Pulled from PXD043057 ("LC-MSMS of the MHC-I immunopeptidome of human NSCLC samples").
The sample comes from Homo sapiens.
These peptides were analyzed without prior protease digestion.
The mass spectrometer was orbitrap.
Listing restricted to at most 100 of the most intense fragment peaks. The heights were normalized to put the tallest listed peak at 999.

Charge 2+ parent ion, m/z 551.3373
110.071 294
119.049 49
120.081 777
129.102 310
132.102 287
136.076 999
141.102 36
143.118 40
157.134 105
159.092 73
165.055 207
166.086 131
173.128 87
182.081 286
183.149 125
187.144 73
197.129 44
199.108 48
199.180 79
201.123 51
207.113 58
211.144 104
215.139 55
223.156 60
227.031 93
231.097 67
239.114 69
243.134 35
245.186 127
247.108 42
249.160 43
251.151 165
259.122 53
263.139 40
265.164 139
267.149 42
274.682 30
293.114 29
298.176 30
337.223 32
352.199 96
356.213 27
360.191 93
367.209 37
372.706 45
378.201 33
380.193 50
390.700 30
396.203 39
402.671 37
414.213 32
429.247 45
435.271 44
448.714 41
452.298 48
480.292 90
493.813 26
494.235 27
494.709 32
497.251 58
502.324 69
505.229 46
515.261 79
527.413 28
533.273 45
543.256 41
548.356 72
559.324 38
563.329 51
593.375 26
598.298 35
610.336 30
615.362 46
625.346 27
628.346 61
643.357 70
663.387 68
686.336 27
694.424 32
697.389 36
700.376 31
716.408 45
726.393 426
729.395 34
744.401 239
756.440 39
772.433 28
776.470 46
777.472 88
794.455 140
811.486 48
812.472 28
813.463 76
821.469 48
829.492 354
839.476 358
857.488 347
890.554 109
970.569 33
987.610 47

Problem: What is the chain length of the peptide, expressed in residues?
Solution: A total of 9 residues.

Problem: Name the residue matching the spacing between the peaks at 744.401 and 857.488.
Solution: The residue matching the gap of 113.087 is leucine or isoleucine (L/I), residue mass 113.084.

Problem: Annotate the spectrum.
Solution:
ion	m/z
y1	132.102
y2	245.186
b3	367.209
b4	480.292
b5	643.357
b6	744.401
b6^2+	372.706
b7	857.488
b7^2+	429.247
b8	970.569
b5-H2O	625.346
b6-H2O	726.393
b7-H2O	839.476
a4	452.298
a5	615.362
a6	716.408
a7	829.492
internal THL	352.199
internal LYT-H2O	360.191
internal LYT	378.201
internal HLY	414.213
internal THLY	515.261
Imm-H	110.071
Imm-Y	136.076

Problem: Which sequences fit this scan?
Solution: KTHLYTLIL (0.99)